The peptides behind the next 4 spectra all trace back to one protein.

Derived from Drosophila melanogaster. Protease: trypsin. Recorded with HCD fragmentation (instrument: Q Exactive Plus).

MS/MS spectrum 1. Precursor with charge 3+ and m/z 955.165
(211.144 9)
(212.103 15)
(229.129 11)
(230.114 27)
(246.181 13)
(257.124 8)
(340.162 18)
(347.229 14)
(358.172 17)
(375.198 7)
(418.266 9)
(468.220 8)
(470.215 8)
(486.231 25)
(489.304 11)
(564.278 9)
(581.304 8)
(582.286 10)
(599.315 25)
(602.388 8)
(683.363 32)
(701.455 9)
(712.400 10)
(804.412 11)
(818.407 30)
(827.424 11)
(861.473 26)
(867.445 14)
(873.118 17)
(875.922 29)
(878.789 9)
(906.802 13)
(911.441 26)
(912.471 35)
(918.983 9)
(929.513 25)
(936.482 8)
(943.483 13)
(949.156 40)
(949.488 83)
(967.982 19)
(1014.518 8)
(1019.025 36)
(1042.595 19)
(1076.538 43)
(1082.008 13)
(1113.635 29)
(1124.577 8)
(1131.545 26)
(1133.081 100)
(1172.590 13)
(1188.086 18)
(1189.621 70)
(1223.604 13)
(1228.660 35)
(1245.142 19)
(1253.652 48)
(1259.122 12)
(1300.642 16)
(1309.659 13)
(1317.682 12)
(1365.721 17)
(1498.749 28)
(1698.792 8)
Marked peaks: {"212.103": "b3-H2O", "229.129": "int(QQ-CO)", "230.114": "b3", "246.181": "y2", "257.124": "int(QQ)", "340.162": "b4-H2O", "347.229": "y3", "358.172": "b4", "418.266": "y4", "468.220": "b5-H2O", "486.231": "b5", "489.304": "y5", "581.304": "b6-H2O", "582.286": "b6-NH3", "599.315": "b6", "602.388": "y6", "683.363": "y12²⁺", "701.455": "y7", "712.400": "b7", "818.407": "b15²⁺", "827.424": "b8", "861.473": "y15²⁺", "875.922": "b16²⁺", "878.789": "y23³⁺", "911.441": "b17²⁺", "912.471": "y24³⁺", "918.983": "y16²⁺", "929.513": "y8", "949.156": "p-H2O³⁺", "949.488": "p-NH3³⁺", "967.982": "b18²⁺", "1019.025": "y18²⁺", "1042.595": "y9", "1076.538": "y19²⁺", "1082.008": "b19²⁺", "1113.635": "y10", "1124.577": "y20-NH3²⁺", "1131.545": "b20²⁺", "1133.081": "y20²⁺", "1188.086": "b21²⁺", "1189.621": "y21²⁺", "1223.604": "b22²⁺", "1228.660": "y11", "1245.142": "y22-NH3²⁺", "1253.652": "y22²⁺", "1259.122": "b23²⁺", "1300.642": "b24-H2O²⁺", "1309.659": "b24²⁺", "1317.682": "y23²⁺", "1365.721": "y12", "1498.749": "b14"}
Peptide call: GATQQILDEADRSLHDALC(nem)VLAATVK (99%)

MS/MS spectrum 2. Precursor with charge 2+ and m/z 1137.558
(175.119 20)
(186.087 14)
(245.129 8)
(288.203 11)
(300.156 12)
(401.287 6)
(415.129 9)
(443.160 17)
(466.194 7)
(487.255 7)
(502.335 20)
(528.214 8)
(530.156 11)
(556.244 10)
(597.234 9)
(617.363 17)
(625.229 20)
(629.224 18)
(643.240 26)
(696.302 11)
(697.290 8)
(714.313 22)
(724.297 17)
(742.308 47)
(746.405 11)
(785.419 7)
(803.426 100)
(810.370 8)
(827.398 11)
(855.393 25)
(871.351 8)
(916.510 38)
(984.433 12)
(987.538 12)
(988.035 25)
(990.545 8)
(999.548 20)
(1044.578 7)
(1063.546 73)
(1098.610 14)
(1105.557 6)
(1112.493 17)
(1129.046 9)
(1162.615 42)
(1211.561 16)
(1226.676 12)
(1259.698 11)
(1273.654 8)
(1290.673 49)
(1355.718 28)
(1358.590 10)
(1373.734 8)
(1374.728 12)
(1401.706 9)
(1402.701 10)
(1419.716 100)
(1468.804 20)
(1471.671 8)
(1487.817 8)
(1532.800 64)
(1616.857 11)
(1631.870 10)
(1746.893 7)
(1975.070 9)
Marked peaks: {"175.119": "y1", "288.203": "y2", "300.156": "b3", "401.287": "y3", "415.129": "int(GEC(nem))", "443.160": "int(C(nem)DV)", "502.335": "y4", "528.214": "b4", "530.156": "int(GEC(nem)D)", "556.244": "int(C(nem)DVI)", "617.363": "y5", "625.229": "b5-H2O", "643.240": "b5", "714.313": "a6", "724.297": "b6-H2O", "742.308": "b6", "746.405": "y6", "785.419": "y7-H2O", "803.426": "y7", "827.398": "a7", "855.393": "b7", "916.510": "y8", "984.433": "b8", "999.548": "y9-CH4SO", "1063.546": "y9", "1098.610": "y10-CH4SO", "1105.557": "p-CH4SO²⁺", "1112.493": "b9", "1129.046": "p-NH3²⁺", "1162.615": "y10", "1211.561": "b10", "1226.676": "y11-CH4SO", "1273.654": "y11-NH3", "1290.673": "y11", "1355.718": "y12-CH4SO", "1358.590": "b11", "1401.706": "y12-H2O", "1402.701": "y12-NH3", "1419.716": "y12", "1468.804": "y13-CH4SO", "1471.671": "b12", "1532.800": "y13", "1631.870": "y14", "1746.893": "y15"}
Peptide call: LGEC(nem)DVIEQVM(ox)IGEDTLLR (99%)

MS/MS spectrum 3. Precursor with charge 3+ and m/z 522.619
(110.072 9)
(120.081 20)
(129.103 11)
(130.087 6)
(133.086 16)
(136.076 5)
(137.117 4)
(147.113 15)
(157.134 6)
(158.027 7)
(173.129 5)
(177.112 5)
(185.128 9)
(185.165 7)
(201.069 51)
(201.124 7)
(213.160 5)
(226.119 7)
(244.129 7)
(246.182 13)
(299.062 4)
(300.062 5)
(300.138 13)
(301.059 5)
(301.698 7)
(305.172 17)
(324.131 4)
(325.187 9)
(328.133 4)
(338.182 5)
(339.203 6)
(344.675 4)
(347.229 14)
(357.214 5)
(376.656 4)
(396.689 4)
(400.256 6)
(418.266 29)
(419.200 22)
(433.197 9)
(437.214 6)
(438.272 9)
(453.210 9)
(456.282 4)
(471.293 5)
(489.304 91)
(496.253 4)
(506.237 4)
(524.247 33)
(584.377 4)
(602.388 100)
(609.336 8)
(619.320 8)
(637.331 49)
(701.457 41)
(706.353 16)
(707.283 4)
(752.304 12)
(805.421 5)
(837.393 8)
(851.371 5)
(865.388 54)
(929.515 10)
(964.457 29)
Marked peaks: {"110.072": "imm H", "129.103": "y1-H2O", "130.087": "y1-NH3", "147.113": "y1", "157.134": "int(AL-CO)", "173.129": "a2", "185.128": "int(AL)", "185.165": "int(VL-CO)", "201.124": "b2", "213.160": "int(VL)", "226.119": "int(AAT-H2O)", "244.129": "int(AAT)", "246.182": "y2", "300.138": "int(C(nem)V-CO)", "301.698": "y6²⁺", "324.131": "int(HDA)", "328.133": "int(C(nem)V)", "338.182": "b3", "347.229": "y3", "357.214": "int(LAAT)", "400.256": "y4-H2O", "418.266": "y4", "433.197": "b7²⁺", "437.214": "int(LHDA)", "453.210": "b4", "471.293": "y5-H2O", "489.304": "y5", "496.253": "a5", "506.237": "b5-H2O", "524.247": "b5", "584.377": "y6-H2O", "602.388": "y6", "609.336": "a6", "619.320": "b6-H2O", "637.331": "b6", "701.457": "y7", "837.393": "a7", "865.388": "b7", "929.515": "y8", "964.457": "b8"}
Peptide call: SLHDALC(nem)VLAATVK (99%)

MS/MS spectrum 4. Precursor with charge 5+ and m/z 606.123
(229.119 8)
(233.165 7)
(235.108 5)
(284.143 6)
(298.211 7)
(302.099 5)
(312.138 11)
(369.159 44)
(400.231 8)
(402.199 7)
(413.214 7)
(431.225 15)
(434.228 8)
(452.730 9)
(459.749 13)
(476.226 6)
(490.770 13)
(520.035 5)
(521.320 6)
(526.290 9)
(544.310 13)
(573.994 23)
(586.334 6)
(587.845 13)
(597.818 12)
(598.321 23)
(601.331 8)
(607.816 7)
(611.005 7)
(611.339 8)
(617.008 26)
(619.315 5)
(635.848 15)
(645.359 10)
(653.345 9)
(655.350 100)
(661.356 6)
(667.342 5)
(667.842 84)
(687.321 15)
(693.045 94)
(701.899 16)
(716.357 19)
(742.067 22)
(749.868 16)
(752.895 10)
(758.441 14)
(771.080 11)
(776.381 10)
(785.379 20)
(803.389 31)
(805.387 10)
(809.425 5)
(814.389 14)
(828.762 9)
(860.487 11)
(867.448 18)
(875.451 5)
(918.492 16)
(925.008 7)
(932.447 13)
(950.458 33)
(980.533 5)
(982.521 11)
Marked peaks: {"229.119": "int(LD)", "235.108": "int(SF)", "302.099": "int(DEG)", "400.231": "y3", "402.199": "b9²⁺", "413.214": "b5-H2O", "431.225": "b5", "459.749": "y8²⁺", "544.310": "b6", "573.994": "y15³⁺", "587.845": "y10²⁺", "601.331": "b7", "617.008": "y16³⁺", "645.359": "y11²⁺", "655.350": "y17³⁺", "693.045": "y18³⁺", "701.899": "y12²⁺", "716.357": "b8", "742.067": "y19³⁺", "758.441": "y13²⁺", "771.080": "y20³⁺", "785.379": "b9-H2O", "803.389": "b9", "809.425": "y21³⁺", "860.487": "y15²⁺", "918.492": "y8", "925.008": "y16²⁺", "932.447": "b10-H2O", "950.458": "b10", "982.521": "y17²⁺"}
Peptide call: KSGGTLGDSFLDEGFLLDKKPGVHQPQR (99%)

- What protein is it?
  T-complex protein 1 subunit beta (CCT2, Q9W392).

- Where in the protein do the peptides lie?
  KSGGTLGDSFLDEGFLLDKKPGVHQPQR (204-231), LGECDVIEQVMIGEDTLLR (343-361), GATQQILDEADRSLHDALCVLAATVK (377-402), SLHDALCVLAATVK (389-402).

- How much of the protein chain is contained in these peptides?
  14% of the protein: 73 of 535 residues.